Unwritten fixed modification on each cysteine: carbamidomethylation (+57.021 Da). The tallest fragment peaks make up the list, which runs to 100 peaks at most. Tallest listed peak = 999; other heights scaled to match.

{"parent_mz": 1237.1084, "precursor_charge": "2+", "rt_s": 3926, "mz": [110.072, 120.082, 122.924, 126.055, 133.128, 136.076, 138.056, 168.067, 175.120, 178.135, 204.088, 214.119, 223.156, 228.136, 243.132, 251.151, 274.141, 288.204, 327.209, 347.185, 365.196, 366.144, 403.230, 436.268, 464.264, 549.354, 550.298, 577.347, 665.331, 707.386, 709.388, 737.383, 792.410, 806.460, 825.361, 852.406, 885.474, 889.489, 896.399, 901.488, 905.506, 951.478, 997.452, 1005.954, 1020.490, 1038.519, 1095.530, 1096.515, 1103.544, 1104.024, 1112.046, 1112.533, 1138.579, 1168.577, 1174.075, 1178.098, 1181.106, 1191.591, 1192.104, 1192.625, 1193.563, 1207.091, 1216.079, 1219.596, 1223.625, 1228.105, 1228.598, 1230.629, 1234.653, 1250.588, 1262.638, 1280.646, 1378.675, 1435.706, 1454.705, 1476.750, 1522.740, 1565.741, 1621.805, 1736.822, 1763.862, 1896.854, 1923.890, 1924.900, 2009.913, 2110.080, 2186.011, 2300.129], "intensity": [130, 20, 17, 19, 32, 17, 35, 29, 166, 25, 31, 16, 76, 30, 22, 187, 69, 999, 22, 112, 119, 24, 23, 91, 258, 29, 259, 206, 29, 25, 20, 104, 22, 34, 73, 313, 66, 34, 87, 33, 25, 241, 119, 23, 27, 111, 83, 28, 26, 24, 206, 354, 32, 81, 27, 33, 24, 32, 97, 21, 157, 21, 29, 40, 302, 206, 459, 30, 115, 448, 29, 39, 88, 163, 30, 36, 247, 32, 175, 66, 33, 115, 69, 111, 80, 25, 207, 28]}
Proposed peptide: HLNVLCDVSGKGPVTACDFDLR, high
Mods: only the fixed ones
Molecular formula: C105H169N31O34S2
Monoisotopic mass: 2472.1890 Da
Precursor error: +5.4 ppm
Bonds covered: 21 of 21
Measured neutral mass: 2472.202 Da
Fragment annotation:
m/z 110.072: H immonium
m/z 120.082: F immonium
m/z 175.120: y1
m/z 214.119: int(NV)
m/z 223.156: a2
m/z 228.136: int(LN)
m/z 251.151: b2
m/z 288.204: y2
m/z 347.185: b3-H2O
m/z 365.196: b3
m/z 403.230: y3
m/z 436.268: a4
m/z 464.264: b4
m/z 549.354: a5
m/z 550.298: y4
m/z 577.347: b5
m/z 665.331: y5
m/z 709.388: a6
m/z 737.383: b6
m/z 825.361: y6
m/z 852.406: b7
m/z 896.399: y7
m/z 951.478: b8
m/z 997.452: y8
m/z 1020.490: b9-H2O
m/z 1038.519: b9
m/z 1095.530: b10
m/z 1096.515: y9
m/z 1112.046: y20(2+)
m/z 1168.577: y21(2+)
m/z 1193.563: y10
m/z 1223.625: b11
m/z 1228.105: prec-H2O(2+)
m/z 1228.598: prec-NH3(2+)
m/z 1250.588: y11
m/z 1262.638: b12-H2O
m/z 1280.646: b12
m/z 1378.675: y12
m/z 1435.706: y13
m/z 1476.750: b14
m/z 1522.740: y14
m/z 1621.805: y15
m/z 1736.822: y16
m/z 1896.854: y17
m/z 1923.890: b18
m/z 1924.900: b18 isotope
m/z 2186.011: b20

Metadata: This one is from Homo sapiens. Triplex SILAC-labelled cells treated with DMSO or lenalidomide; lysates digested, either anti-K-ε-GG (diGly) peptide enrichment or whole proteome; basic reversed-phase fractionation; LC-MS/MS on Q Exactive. Sample conditions: extract: whole proteome; method: triplex SILAC (light/medium/heavy), basic reversed-phase fractionation, Q Exactive; silac mix: light DMSO, medium lenalidomide 1 uM, heavy lenalidomide 10 uM; fraction: 13. Proteolytic enzyme: trypsin. Fragmentation | HCD.